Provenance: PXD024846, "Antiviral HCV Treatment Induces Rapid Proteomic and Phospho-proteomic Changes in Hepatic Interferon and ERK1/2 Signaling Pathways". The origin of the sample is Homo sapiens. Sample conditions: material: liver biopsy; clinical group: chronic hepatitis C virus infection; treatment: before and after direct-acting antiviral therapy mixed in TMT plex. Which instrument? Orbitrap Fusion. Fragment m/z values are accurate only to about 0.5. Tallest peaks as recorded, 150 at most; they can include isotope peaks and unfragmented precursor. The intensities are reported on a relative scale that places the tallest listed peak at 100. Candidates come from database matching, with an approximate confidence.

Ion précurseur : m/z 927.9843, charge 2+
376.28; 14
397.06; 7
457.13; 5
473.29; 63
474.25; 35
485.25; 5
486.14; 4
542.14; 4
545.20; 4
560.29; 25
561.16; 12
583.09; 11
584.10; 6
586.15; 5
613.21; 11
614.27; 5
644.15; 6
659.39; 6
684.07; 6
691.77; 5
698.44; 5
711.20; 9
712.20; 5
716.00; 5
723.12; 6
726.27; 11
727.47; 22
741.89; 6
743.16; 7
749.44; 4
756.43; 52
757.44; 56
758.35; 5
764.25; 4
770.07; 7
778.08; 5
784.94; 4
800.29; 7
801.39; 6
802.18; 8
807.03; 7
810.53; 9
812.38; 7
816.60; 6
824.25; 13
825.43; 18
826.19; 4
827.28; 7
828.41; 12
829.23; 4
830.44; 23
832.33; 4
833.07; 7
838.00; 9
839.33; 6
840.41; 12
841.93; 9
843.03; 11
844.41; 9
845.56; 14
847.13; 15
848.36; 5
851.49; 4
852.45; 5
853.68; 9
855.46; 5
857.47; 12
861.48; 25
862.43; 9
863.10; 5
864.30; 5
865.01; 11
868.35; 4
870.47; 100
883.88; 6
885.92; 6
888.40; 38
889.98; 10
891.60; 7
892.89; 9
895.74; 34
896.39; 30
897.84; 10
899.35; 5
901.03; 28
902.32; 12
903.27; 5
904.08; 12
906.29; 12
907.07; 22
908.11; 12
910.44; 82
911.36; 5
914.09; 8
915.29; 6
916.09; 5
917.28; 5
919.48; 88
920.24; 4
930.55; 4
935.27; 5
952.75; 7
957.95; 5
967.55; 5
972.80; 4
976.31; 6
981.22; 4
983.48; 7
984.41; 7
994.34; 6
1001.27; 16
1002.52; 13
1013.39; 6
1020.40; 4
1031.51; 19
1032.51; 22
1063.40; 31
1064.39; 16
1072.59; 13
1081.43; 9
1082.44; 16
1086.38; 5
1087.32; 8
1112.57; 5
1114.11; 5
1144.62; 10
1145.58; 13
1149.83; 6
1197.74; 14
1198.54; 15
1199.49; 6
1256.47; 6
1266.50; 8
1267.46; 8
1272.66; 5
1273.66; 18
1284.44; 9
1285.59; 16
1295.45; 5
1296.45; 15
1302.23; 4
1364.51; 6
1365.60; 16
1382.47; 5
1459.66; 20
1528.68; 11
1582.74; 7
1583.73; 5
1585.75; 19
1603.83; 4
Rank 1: (tmt)-S(ph)GEQITSSPVSPK(tmt)
Probability: 0.99
Chemical formula: C71[13C]8H134N17[15N]2O29P
Matched intensity: 21%
Bond coverage: 10 of 12
Source protein: Inositol hexakisphosphate and diphosphoinositol-pentakisphosphate kinase 2 (PPIP5K2, O43314)
Position in protein: 1006-1018
Species: Homo sapiens
Residues the ladder does not order: G2-E3
Peak identities:
y1	376.28
b1	397.06
y2	473.29
b3-H3PO4	485.25
y3	560.29
y3+i	561.16
b3	583.09
b3+i	584.10
b4-H3PO4	613.21
b4-H3PO4+i	614.27
y4	659.39
b4	711.20
b4+i	712.20
b5-H3PO4	726.27
y5	756.43
b5	824.25
y6-H2O	825.43
b6-H3PO4	827.28
y7	930.55
b7-H2O	994.34
y8	1031.51
b8-H2O	1081.43
b8-NH3	1082.44
y9	1144.62
y10	1272.66
b10	1295.45
b11-H2O	1364.51
b11-NH3	1365.60
b11	1382.47